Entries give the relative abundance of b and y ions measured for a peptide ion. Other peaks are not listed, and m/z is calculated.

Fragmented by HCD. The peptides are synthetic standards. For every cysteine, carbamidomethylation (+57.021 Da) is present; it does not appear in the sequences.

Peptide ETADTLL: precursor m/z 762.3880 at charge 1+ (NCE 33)
231.098 538 b2
245.186 563 y2
302.135 282 b3
417.162 512 b4
518.209 999 b5
631.293 307 b6

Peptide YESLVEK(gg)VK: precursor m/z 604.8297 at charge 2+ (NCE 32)
147.113 80 y1
246.181 30 y2
293.113 410 b2
380.145 180 b3
488.319 150 y3
617.362 370 y4
716.430 500 y5
829.514 210 y6
916.546 999 y7
1045.589 180 y8

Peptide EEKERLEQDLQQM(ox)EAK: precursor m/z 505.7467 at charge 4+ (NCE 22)
147.113 30 y1
218.150 40 y2
311.647 50 y5²⁺
347.193 40 y3
375.676 70 y6²⁺
386.519 70 b9³⁺
424.214 30 b10³⁺
432.218 30 y7²⁺
466.900 60 b11³⁺
494.228 190 y4
509.586 20 b12³⁺
521.762 20 b8²⁺
558.598 40 b13³⁺
579.275 999 b9²⁺
601.612 20 b14³⁺
622.286 420 y5
625.291 10 b15³⁺
635.817 370 b10²⁺
699.847 120 b11²⁺
750.345 150 y6
763.876 30 b12²⁺

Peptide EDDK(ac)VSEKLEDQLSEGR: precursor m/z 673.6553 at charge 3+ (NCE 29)
175.119 30 y1
232.140 140 y2
245.077 50 b2
345.182 60 y6²⁺
361.183 80 y3
448.215 579 y4
530.209 110 b4
561.299 340 y5
587.807 260 y10²⁺
629.278 40 b5
652.328 110 y11²⁺
665.804 10 b11²⁺
689.358 250 y6
695.844 999 y12²⁺
745.378 579 y13²⁺
786.375 10 b13²⁺
804.385 300 y7
830.431 170 y14²⁺
845.352 10 b7
887.945 190 y15²⁺
933.427 270 y8
945.458 80 y16²⁺
1046.511 220 y9
1086.531 40 b9
1174.606 30 y10
1215.574 20 b10
1330.601 30 b11
1390.681 10 y12